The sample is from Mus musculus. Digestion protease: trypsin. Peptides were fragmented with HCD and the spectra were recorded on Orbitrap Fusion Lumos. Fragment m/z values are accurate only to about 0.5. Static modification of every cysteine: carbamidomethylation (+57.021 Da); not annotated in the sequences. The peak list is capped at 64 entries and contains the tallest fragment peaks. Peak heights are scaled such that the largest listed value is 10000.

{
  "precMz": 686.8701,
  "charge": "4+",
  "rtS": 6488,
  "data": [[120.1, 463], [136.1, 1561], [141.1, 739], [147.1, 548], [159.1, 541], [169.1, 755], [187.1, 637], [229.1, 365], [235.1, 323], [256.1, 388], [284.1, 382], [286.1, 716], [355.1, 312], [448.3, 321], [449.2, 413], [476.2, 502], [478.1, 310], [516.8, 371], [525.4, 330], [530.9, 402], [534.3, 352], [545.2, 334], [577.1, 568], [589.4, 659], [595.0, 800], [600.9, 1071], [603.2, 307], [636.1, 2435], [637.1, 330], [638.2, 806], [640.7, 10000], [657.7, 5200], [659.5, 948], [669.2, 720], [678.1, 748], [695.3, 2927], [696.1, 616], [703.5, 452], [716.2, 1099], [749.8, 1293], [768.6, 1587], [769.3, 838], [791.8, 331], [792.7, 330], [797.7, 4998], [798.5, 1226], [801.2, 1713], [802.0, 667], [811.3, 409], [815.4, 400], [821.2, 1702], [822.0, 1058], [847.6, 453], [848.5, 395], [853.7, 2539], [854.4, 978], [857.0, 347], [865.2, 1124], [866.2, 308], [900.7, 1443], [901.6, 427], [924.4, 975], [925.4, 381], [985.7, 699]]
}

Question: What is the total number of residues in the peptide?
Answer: A total of 28 residues.

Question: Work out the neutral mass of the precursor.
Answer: That works out to 2743.451 Da: (m/z − 1.00728) × 4.

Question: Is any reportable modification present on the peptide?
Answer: None.

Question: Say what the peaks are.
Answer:
659.5	y13++
716.2	y14++
801.2	y16++
865.2	y17++
900.7	y18++
600.9	y18+++
695.3	y21+++
749.8	y22+++
768.6	y23+++
797.7	y24+++
821.2	y25+++
853.7	y26+++
187.1	b2
284.1	b3
355.1	b4
169.1	b2-H2O
159.1	a2
256.1	a3
595.0	y12++ or y18-H2O+++
657.7	b14++ or y20+++
136.1	Imm-Y

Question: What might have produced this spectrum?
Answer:
1. GEPASGYLGLAQGLLEGAGRPPAPRPGR (prob. 0.99)

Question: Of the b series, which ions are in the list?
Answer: b2, b3 and b4.

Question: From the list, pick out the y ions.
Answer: y13, y14, y16, y17, y18, y21, y22, y23, y24, y25 and y26.